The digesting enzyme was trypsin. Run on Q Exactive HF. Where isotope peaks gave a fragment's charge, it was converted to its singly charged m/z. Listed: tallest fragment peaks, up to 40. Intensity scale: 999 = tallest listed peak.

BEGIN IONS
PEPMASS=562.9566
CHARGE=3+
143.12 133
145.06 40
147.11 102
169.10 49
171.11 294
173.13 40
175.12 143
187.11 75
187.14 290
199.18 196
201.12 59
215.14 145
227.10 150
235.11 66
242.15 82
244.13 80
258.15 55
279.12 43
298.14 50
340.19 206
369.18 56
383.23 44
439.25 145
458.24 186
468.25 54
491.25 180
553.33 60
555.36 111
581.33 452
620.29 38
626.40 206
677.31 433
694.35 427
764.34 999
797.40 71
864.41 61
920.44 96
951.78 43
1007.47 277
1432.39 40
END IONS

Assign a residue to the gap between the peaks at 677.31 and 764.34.
The peaks are 87.03 apart, matching serine (S) with residue mass 87.03.

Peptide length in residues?
17 residues.

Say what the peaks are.
y1 at 147.11 | y4 at 491.25 | y5 at 620.29 | y6 at 677.31 | y7 at 764.34 | y9 at 920.44 | y10 at 1007.47 | b2 at 171.11 | b3 at 242.15 | b5 at 468.25 | b6 at 581.33 | y2-NH3 at 258.15 | a2 at 143.12 | a6 at 553.33 | int(SG) at 145.06 | int(AP) at 169.10 | int(VS) at 187.11 | int(PE) at 227.10 | int(VSG) at 244.13 | int(APE) at 298.14 | int(PEI) at 340.19 | int(AAPE) at 369.18 | int(PEIV) at 439.25

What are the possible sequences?
VAAPEIVSGVSGESEQK
Est. probability: 99%

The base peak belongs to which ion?
You are looking at y7 at m/z 764.34, which corresponds to the last 7 residues (SGESEQK), charge 1+.

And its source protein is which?
Nuclear valosin-containing protein-like (Nvl, Q9DBY8), residues 328 to 344.

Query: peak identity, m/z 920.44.
Assignment for m/z 920.44: y9, i.e. the last 9 residues (GVSGESEQK), charge 1+.